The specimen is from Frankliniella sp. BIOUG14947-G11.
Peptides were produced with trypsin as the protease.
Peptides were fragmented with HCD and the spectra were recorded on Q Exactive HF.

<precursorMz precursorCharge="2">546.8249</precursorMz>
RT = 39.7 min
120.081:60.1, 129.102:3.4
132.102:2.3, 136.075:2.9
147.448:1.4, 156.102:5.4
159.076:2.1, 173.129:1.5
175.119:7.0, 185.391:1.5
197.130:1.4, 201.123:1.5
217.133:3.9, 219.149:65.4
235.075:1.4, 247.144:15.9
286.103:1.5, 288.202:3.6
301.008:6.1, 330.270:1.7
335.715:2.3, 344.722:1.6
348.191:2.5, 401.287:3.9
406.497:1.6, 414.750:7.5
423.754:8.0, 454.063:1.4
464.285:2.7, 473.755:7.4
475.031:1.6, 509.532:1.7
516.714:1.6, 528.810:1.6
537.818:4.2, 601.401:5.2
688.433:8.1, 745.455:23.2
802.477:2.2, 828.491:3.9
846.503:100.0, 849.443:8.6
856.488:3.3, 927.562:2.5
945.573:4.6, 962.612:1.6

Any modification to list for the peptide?
Yep: lactylation on K6.

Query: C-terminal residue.
R = arginine.

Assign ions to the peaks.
{"175.119": "y1", "288.202": "y2", "401.287": "y3", "601.401": "y4", "688.433": "y5", "344.722": "y5++", "745.455": "y6", "846.503": "y7", "423.754": "y7++", "945.573": "y8", "247.144": "b2", "348.191": "b3", "335.715": "y5-H2O++", "828.491": "y7-H2O", "414.750": "y7-H2O++", "927.562": "y8-H2O", "464.285": "y8-H2O++", "219.149": "a2", "537.818": "precursor-H2O++", "159.076": "internal TG", "173.129": "internal VT-CO", "201.123": "internal VT", "120.081": "imm(F)"}

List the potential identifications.
FVTGSK[+72.0211]ILR 90%

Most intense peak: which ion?
The m/z 846.503 peak is y7, meaning the last 7 residues (TGSKILR), charge 1+.

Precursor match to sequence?
The m/z should be 546.8242 in theory, so the error is +1.2 ppm.

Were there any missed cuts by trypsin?
No, none.

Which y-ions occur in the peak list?
y1, y2, y3, y4, y5, y6, y7 and y8.